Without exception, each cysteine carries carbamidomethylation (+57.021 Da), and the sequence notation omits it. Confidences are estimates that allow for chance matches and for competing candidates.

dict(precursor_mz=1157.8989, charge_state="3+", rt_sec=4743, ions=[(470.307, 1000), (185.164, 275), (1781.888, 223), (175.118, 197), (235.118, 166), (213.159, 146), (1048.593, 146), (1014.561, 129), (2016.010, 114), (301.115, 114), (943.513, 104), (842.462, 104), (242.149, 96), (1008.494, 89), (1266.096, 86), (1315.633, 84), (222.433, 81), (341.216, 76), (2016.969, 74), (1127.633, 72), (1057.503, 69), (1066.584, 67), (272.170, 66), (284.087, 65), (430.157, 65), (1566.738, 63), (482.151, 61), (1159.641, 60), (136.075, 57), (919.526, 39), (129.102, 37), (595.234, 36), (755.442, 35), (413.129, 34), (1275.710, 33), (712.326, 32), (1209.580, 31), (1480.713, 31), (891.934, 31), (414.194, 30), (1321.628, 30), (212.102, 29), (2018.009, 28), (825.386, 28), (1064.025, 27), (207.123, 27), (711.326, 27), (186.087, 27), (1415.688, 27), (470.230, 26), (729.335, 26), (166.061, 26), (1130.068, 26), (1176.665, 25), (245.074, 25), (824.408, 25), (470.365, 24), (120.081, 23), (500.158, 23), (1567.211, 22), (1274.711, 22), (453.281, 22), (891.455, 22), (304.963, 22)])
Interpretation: VLQGDESIVNCLQPHPSYCFLATSGIDPVVR, 0.99
PTMs: only the fixed ones
Backbone bonds with an ion: 15 of 30
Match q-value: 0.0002
Residues whose order the peaks leave open: V1-L2, G4-E6, I8-V9, N10-Q13, P14-H15, P16-C19, G25-D27, P28-V30
Assignments: 175.118 is y1, 470.307 is y4, 755.442 is y7, 842.462 is y8, 943.513 is y9, 1014.561 is y10, 1127.633 is y11, 1274.711 is y12, 1781.888 is y16, 891.455 is y16²⁺, 2016.010 is y18, 1008.494 is y18²⁺, 1266.096 is y22²⁺, 1415.688 is y25²⁺, 213.159 is b2, 341.216 is b3, 729.335 is b7, 1315.633 is b23²⁺, 453.281 is y4-NH3, 1064.025 is y19-NH3²⁺, 711.326 is b7-H2O, 712.326 is b7-NH3, 824.408 is b8-H2O, 825.386 is b8-NH3, 185.164 is a2, 186.087 is int(QG), 207.123 is int(PH-CO), 235.118 is int(PH), 242.149 is int(LQ), 245.074 is int(DE), 301.115 is int(QGD), 414.194 is int(LQGD), 430.157 is int(QGDE), 120.081 is Imm-F, 136.075 is Imm-Y, 1275.710 is y12+i

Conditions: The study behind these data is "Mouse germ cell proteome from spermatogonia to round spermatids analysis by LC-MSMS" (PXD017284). The sample material stems from Mus musculus. Sample conditions: material: male germ cells; fraction: fraction 4. The peptides result from digestion with trypsin. The spectra come from Q Exactive HF, and fragmentation was by HCD.